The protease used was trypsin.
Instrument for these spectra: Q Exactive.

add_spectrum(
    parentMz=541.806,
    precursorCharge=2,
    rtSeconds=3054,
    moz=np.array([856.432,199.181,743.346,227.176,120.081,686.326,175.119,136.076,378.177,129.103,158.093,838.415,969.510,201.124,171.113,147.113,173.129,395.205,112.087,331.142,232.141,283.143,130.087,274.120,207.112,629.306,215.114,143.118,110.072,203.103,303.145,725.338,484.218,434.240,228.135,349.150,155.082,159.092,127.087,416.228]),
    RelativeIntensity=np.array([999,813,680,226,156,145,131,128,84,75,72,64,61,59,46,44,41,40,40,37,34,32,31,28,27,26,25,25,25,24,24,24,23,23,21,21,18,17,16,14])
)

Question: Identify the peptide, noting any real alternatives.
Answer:
* IILGGSFYGR 99%

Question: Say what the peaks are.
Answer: 112.087: Imm-R-NH3, 120.081: Imm-F, 136.076: Imm-Y, 143.118: internal-LG-CO, 158.093: y1-NH3, 171.113: internal-LG, 175.119: y1, 199.181: a2, 215.114: y2-NH3, 227.176: b2, 228.135: internal-LGG, 232.141: y2, 349.150: internal-GGSF, 378.177: y3-NH3, 395.205: y3, 629.306: y5, 686.326: y6, 725.338: y7-H2O, 743.346: y7, 838.415: y8-H2O, 856.432: y8, 969.510: y9